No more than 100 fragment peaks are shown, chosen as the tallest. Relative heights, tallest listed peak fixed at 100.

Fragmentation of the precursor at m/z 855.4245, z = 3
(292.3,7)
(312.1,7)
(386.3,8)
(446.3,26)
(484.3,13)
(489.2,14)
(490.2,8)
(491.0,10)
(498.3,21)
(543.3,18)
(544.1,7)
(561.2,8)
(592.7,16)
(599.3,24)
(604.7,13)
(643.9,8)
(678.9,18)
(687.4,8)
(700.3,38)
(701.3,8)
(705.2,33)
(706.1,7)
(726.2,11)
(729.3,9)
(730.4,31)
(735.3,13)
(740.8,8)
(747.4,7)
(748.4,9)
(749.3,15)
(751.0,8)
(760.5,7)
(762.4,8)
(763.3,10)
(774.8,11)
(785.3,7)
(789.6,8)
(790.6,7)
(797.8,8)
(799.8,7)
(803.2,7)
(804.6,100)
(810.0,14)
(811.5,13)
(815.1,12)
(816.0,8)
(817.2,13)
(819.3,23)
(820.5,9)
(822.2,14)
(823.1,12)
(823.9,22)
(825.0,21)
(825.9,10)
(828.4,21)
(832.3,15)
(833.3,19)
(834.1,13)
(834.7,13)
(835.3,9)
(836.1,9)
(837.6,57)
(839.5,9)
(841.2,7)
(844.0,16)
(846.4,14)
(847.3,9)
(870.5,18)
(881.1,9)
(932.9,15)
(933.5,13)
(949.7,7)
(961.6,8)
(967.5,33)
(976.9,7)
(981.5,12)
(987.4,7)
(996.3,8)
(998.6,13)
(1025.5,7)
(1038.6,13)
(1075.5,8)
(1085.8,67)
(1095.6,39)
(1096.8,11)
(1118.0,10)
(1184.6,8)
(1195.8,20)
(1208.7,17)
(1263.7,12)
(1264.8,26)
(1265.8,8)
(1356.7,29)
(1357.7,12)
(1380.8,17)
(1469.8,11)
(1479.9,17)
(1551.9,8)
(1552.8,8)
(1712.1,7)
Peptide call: [+229.1629]-SGDSEVYQLGDVSQK[+42.0106]TTWHR (99%)
Monoisotopic mass: 2563.2506 Da
Matched intensity: 44%
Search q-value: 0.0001
Source protein: Single-stranded DNA-binding protein, mitochondrial (SSBP1, Q04837)
Residues: 67-86
Measured neutral mass: 2563.252 Da
Marked peaks: y2 at 312.1; y3 at 498.3; y4 at 599.3; y5 at 700.3; y6 at 870.5; y7 at 998.6; y8 at 1085.8; y8++ at 543.3; y9 at 1184.6; y11 at 1356.7; y11++ at 678.9; y12 at 1469.8; y12++ at 735.3; y13++ at 799.8; y14++ at 881.1; y17++ at 1038.6; b3 at 489.2; b5 at 705.2; b6 at 804.6; b7 at 967.5; b8 at 1095.6; b9 at 1208.7; b11 at 1380.8; b12 at 1479.9; b12++ at 740.8; b19++ at 1195.8; b19+++ at 797.8; y7-NH3 at 981.5; y5 13C at 701.3; b5 13C at 706.1; y11 13C at 1357.7

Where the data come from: This sample is of Homo sapiens origin. Sample details: material: cells; health: high grade serous ovarian cancer; extract: acetyl-lysine peptide enrichment (acetylome); multiplexed conditions: cell line pairs (platinum-sensitive and resistant), carboplatin 8 h, 24 h or vehicle, plus bridge channel. Enzyme used for proteolysis: trypsin. Acquired on Orbitrap Fusion with CID. Fragments were measured at unit resolution, so match them within 0.5 m/z.